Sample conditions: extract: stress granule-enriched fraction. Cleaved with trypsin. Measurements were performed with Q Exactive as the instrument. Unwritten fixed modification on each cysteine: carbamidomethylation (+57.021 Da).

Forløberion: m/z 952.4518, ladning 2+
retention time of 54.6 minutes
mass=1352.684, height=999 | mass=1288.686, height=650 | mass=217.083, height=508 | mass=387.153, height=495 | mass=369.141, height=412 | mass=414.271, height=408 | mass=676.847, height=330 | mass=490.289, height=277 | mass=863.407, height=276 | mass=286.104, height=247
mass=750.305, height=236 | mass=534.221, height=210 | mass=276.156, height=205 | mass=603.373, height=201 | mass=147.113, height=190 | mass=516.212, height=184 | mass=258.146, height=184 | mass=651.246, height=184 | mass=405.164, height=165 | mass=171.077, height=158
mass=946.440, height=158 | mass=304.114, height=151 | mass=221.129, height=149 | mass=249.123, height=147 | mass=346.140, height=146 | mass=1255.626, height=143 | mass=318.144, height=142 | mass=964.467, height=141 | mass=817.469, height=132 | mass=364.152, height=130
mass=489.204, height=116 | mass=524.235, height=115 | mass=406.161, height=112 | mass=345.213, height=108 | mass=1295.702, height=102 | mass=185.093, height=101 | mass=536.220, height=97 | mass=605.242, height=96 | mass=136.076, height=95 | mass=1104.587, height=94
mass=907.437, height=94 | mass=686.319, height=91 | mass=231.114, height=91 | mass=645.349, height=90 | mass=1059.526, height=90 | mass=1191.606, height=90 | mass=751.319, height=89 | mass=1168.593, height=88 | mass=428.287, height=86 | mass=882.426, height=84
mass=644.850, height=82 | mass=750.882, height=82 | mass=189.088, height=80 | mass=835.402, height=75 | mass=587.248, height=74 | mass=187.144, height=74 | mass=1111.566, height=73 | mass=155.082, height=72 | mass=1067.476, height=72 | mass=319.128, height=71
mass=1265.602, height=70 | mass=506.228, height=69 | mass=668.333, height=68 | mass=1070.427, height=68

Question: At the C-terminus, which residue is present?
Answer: Lysine, written K.

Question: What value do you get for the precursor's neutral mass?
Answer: M = (m/z − 1.00728) × 2 = 1902.889 Da.

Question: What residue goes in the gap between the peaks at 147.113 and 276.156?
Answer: Measured gap 129.043 versus residue mass 129.043: a match to glutamate (E).

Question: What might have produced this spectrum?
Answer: TDSTFPSGFM(+15.99)DVITIEK (0.99)

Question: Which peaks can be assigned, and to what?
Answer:
147.113 y1
185.093 int. PS
189.088 a2
217.083 b2
221.129 int. TF-CO
231.114 int. TF-H2O
249.123 int. TF
258.146 y2-H2O
276.156 y2
286.104 b3-H2O
304.114 b3
387.153 b4-H2O
405.164 b4
490.289 y4
534.221 b5-H2O
536.220 int. PSGFM(+15.99)
603.373 y5
651.246 int. PSGFM(+15.99)D
668.333 y12-NH3++
676.847 y12++
817.469 y7
1111.566 y9
1168.593 y10
1255.626 y11
1288.686 y12-CH4SO
1352.684 y12

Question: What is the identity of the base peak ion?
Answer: At m/z 1352.684: y12, corresponding to the last 12 residues (PSGFMDVITIEK), charge 1+.